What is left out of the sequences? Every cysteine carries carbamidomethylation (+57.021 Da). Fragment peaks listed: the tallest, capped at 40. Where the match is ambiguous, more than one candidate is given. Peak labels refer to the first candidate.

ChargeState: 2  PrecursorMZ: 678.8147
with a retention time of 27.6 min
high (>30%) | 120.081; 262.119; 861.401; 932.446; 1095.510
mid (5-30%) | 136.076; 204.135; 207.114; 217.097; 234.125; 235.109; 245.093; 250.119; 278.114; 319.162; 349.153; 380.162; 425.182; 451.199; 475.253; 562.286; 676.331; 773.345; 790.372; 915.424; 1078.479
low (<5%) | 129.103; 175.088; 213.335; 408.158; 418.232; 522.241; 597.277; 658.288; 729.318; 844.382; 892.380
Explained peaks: 120.081 -> imm(F), 129.103 -> y1-H2O, 136.076 -> imm(Y), 204.135 -> y2, 207.114 -> internal-YA-CO, 234.125 -> a2, 235.109 -> internal-YA, 245.093 -> b2-NH3, 250.119 -> internal-NY-CO, 262.119 -> b2, 278.114 -> internal-NY, 319.162 -> y3, 349.153 -> internal-NYA, 408.158 -> b3-NH3, 418.232 -> y4, 425.182 -> b3, 475.253 -> y5, 562.286 -> y6, 676.331 -> y7, 773.345 -> y8-NH3, 790.372 -> y8, 844.382 -> y9-NH3, 861.401 -> y9, 915.424 -> y10-NH3, 932.446 -> y10, 1078.479 -> y11-NH3, 1095.510 -> y11
Sequence: FNYAANNSGVDGK (confidence 99%)
PTMs: none
Chemical formula: C58H85N17O21
Error: +3.1 ppm
Explained intensity: 88%
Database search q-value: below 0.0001
Protein's organism: Brucella abortus
Neutral mass: 1355.615 Da

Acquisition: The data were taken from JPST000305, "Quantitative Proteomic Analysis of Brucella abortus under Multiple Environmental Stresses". The analysed material came from Brucella abortus. Recorded for this sample: strain: 104-M; material: cells. Digestion of the proteins employed trypsin. Run on Q Exactive.